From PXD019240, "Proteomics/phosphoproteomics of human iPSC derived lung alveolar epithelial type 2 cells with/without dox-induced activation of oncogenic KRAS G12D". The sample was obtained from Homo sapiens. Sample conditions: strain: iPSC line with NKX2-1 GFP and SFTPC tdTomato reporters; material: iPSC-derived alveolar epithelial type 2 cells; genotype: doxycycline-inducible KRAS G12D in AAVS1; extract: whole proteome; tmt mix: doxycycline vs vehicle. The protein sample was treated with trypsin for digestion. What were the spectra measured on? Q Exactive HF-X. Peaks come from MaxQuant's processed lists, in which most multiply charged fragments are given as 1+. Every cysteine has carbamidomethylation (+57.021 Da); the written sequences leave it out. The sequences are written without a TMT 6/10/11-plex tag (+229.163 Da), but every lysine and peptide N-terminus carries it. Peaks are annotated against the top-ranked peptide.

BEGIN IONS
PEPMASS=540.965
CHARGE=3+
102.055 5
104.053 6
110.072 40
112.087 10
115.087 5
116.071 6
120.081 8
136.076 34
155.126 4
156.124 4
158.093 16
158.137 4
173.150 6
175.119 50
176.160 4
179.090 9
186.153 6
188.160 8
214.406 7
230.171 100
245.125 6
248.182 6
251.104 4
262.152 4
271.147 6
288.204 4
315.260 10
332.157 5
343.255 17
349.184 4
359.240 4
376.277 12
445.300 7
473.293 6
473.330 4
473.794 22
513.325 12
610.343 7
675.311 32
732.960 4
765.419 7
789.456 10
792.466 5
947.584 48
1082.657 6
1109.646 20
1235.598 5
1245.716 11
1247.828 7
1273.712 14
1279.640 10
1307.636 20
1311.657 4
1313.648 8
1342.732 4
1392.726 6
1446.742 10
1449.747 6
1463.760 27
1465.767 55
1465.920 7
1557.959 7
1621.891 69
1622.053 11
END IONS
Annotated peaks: 104.053: imm(M), 112.087: imm(R-NH3), 136.076: imm(Y), 158.093: y1-NH3, 175.119: y1, 230.171: tag ion, 245.125: y2-NH3, 262.152: y2, 315.260: a1, 332.157: y3-NH3, 343.255: b1, 349.184: y3, 473.794: b4++, 675.311: y5, 1109.646: b5
Best hit: LMKDYYSSR 0.99
Share of listed intensity explained: 38%
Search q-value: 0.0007
Organism: Homo sapiens
Measured neutral mass: 1619.873 Da